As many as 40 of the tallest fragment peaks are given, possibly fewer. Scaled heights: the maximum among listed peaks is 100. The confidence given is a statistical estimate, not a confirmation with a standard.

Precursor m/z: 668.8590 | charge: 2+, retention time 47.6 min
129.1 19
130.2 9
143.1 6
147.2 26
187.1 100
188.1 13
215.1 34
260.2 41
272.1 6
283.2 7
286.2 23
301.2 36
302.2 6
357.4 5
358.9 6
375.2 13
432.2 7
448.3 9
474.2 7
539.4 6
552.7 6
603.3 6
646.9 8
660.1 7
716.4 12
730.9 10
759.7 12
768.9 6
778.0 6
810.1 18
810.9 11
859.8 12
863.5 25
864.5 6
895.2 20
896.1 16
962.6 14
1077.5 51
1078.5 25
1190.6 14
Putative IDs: {"TTRDEIFVDLK": 0.99}
Chemical formula: C59H97N15O20; Theoretical neutral mass: 1335.7034 Da; Explained intensity: 41%; Bonds covered: 6 of 10; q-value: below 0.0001; Protein's organism: Mycolicibacterium smegmatis; Observed mass: 1335.703 Da
Interpreted peaks:
147.2,y1 +K
260.2,y2 +L
375.2,y3 +D
863.5,y7
603.3,b5
716.4,b6 +I
962.6,b8 +FV
1077.5,b9 +D
539.4,b9^2
1190.6,b10 +L
129.1,y1-18
357.4,y3-18
660.1,p-18^2
864.5,y7 M+1
1078.5,b9 M+1

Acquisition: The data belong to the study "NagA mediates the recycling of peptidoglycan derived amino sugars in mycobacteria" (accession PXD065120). Sample species: Mycolicibacterium smegmatis. Sample conditions: material: whole cells; medium: Middlebrook 7H9; time: mid-exponential phase (OD600 0.8); genotype: wild type. The protein sample was treated with trypsin for digestion. Recorded on Orbitrap Fusion. Fragment m/z values are accurate only to about 0.5.